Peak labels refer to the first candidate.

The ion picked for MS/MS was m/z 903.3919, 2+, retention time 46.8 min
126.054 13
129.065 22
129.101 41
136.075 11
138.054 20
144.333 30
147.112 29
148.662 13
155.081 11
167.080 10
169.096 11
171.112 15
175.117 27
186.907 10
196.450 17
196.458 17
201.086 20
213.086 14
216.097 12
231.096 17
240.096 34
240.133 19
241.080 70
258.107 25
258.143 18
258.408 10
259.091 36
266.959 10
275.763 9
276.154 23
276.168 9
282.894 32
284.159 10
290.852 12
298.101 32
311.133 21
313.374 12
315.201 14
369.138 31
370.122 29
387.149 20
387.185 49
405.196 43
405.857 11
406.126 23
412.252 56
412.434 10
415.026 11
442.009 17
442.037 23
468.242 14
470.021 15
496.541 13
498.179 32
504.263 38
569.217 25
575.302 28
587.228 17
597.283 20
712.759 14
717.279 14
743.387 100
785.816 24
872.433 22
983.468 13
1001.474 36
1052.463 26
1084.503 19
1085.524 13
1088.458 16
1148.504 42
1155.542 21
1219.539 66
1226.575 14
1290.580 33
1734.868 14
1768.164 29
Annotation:
147.112: y1 +K
276.154: y2 +E
405.196: y3 +E
504.263: y4 +V
575.302: y5 +A
743.387: y7 +PA
872.433: y8 +E
1001.474: y9 +E
1148.504: y10 +M[Oxidation]
1219.539: y11 +A
1290.580: y12 +A
259.091: b2 +EE
587.228: b5 +EQA
129.101: y1-H2O
258.143: y2-H2O
387.185: y3-H2O
983.468: y9-H2O
1084.503: y10-CH4SO
1155.542: y11-CH4SO
1226.575: y12-CH4SO
241.080: b2-H2O
370.122: b3-H2O
498.179: b4-H2O
569.217: b5-H2O
231.096: a2
169.096: internal PA
171.112: internal AV
240.096: internal EQ-H2O
240.133: internal PAA
258.107: internal EQ
369.138: internal EEQ-H2O
387.149: internal EEQ
406.126: internal M[Oxidation]EE
468.242: internal PAAVE
597.283: internal PAAVEE
Candidates:
1. EEEQAAM[Oxidation]EEPAAVEEK (95%)
Modifications: oxidation on M7
Formula: C73H116N18O33S
Calculated mass: 1804.7673 Da
Precursor error: +1.1 ppm
Share of listed intensity explained: 60%
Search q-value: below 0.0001
Organism: Sparus aurata
Precursor neutral mass: 1804.769 Da
Order not fixed by the main ion series: E3-Q4, P10-A11

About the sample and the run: The origin of the sample is Sparus aurata. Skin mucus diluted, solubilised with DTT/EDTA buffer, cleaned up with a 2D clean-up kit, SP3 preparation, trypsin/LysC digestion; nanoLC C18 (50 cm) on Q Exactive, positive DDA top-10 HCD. Conditions of this sample: material: skin mucus; treatment: hypoxia. Protein cleavage by trypsin. These spectra were measured on Q Exactive.